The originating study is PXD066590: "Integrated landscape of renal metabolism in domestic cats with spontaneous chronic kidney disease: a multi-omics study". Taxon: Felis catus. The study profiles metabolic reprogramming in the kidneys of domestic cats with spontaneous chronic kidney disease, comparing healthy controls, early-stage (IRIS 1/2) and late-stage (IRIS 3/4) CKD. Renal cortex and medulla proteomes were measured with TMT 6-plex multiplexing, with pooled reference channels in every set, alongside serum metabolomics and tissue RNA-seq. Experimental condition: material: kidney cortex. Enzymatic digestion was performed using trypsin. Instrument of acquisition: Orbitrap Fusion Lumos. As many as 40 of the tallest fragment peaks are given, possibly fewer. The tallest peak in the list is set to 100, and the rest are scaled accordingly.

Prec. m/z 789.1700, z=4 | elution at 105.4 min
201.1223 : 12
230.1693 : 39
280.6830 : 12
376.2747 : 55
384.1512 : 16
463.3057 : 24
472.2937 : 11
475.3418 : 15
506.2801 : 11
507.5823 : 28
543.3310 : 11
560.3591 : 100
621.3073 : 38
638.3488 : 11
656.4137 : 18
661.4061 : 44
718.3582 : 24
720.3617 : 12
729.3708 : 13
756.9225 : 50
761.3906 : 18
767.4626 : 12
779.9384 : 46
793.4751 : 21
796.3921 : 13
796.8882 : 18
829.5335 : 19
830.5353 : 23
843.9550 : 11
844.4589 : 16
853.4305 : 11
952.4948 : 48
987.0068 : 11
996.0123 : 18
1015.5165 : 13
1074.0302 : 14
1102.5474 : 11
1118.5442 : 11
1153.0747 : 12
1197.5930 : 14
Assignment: [TMT6plex]-LEAIEDDSVK[TMT6plex]ETDSSSASAVTPSK[TMT6plex]
Est. probability: 99%
Formula: C125[13C]12H228N29[15N]3O51
Calculated mass: 3152.6545 Da
Error: -1.1 ppm
From protein: Ubiquitin carboxyl-terminal hydrolase (USP14, A0ABI7WMJ3)
Protein positions: 294-317
Protein's organism: Felis catus
Matched peaks:
- 201.1223: internal VT
- 230.1693: cleaved tag
- 280.6830: y(3)^2
- 376.2747: y(1)
- 463.3057: y(2)
- 472.2937: b(2)
- 543.3310: b(3)
- 560.3591: y(3)
- 656.4137: b(4)
- 661.4061: y(4)
- 779.9384: b(10)^2
- 844.4589: b(11)^2
- 952.4948: b(13)^2
- 987.0068: b(14)-H2O^2
- 996.0123: b(14)^2
- 1015.5165: b(7)
- 1074.0302: b(16)-H2O^2
- 1102.5474: b(8)
- 1153.0747: b(18)-H2O^2
- 1197.5930: b(19)^2